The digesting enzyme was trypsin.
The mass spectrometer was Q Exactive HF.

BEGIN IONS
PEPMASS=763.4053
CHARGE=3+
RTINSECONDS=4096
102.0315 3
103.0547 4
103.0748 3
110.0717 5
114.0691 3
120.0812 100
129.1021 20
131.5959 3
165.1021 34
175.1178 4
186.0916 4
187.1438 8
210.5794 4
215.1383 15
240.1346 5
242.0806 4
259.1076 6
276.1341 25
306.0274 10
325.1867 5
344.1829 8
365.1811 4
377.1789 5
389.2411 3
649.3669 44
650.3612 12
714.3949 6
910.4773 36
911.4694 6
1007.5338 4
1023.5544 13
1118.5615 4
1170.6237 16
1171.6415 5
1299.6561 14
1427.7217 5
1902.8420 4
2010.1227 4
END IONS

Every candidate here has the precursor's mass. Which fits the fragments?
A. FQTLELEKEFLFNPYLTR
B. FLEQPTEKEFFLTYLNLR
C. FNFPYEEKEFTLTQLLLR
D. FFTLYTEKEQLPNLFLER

Answer A: FQTLELEKEFLFNPYLTR.

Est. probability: 0.99
Ion assignments:
175.1178,y1+
389.2411,y3+
649.3669,y5+
325.1867,y5++
910.4773,y7+
1023.5544,y8+
1170.6237,y9+
1299.6561,y10+
714.3949,y11++
276.1341,b2+
377.1789,b3+
1118.5615,b9+
259.1076,b2-NH3+
187.1438,int. TL-CO
215.1383,int. TL
120.0812,imm. F